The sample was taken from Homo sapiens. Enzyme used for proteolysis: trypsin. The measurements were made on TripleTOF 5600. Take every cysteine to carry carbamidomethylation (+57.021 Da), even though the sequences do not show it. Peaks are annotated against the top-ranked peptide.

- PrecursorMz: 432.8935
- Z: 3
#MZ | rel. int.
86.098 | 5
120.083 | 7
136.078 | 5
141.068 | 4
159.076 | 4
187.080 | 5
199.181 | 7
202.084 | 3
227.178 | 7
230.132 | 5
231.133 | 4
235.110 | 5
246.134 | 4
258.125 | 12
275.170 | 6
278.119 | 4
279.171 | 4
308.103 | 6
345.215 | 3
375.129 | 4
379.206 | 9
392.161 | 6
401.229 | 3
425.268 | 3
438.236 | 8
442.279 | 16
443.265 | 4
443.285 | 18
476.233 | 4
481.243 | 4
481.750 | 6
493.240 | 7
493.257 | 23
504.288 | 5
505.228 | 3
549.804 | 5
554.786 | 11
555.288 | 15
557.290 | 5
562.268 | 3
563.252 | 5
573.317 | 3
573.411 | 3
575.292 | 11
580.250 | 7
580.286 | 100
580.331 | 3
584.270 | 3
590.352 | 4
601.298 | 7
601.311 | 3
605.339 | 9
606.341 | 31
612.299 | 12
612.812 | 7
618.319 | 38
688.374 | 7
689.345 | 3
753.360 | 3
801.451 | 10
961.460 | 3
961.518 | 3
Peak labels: 379.206 -> y3 +FGR | 493.257 -> y4 +N | 580.286 -> y5 +S | 227.178 -> b2 +LL | 504.288 -> b4 +YN | 618.319 -> b5 +N | 476.233 -> y4-NH3 | 562.268 -> y5-H2O | 563.252 -> y5-NH3 | 601.298 -> b5-NH3 | 199.181 -> a2 | 202.084 -> internal SN | 392.161 -> internal YNN | 86.098 -> immonium L/I | 120.083 -> immonium F | 136.078 -> immonium Y
Plausible peptides: {"LLYNNVSNFGR": "almost certain, 99%"}
Formula: C58H89N17O17 | Mass error: -2.7 ppm | Backbone bonds with an ion: 6 of 10 | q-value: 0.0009 | Neutral mass: 1295.659 Da | Order not shown by the fragments: Y3-N4, F9-R11